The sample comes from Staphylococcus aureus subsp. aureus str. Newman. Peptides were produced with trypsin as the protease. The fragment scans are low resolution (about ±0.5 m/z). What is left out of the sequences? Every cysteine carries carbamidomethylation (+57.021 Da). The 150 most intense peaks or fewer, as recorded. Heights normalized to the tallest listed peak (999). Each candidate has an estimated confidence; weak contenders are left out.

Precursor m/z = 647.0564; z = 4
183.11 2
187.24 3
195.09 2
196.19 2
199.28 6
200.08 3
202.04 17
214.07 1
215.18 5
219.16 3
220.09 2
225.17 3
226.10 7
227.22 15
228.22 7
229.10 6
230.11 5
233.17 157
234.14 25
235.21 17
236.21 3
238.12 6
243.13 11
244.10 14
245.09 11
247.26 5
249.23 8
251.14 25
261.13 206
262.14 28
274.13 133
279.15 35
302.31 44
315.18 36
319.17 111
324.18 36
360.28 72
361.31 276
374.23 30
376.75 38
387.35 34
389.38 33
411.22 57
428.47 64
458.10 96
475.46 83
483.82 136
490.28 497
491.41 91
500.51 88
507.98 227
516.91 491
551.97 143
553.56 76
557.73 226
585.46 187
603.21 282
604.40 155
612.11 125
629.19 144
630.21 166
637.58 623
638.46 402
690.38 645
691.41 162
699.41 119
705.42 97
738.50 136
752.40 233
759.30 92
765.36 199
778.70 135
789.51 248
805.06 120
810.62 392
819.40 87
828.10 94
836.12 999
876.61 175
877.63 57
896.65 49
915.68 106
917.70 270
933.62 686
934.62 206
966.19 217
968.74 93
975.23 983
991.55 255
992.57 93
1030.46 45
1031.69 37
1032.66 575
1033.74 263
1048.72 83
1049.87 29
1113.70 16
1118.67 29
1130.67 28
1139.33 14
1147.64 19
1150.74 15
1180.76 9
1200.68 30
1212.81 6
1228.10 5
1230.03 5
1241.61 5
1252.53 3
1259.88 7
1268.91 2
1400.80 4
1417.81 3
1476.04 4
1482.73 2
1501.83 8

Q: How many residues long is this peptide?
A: 20 residues in total.

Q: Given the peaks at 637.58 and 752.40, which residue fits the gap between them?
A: Gap: 114.82 | Match: aspartate (D) | Residue mass: 115.03

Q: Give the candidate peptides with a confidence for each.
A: YERFQNQSFKNLDYDFESVR
P(correct): 99%
Lower-ranked matches: none close

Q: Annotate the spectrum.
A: 274.13 -> y2, 319.17 -> y5 2+, 361.31 -> y3, 376.75 -> y6 2+, 483.82 -> b7 2+, 490.28 -> y4, 491.41 -> y4 M+1, 557.73 -> b13 3+, 612.11 -> b14 3+, 629.19 -> y10 2+, 637.58 -> y5, 699.41 -> b16 3+, 752.40 -> y6, 765.36 -> y18 3+, 778.70 -> b12 2+, 810.62 -> y13 2+, 836.12 -> b13 2+, 915.68 -> y7, 917.70 -> b14 2+, 975.23 -> b15 2+, 1030.46 -> y8, 1048.72 -> b16 2+, 1200.68 -> b9

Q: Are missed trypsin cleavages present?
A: The enzyme failed to cut after R3 and K10, giving a count of 2.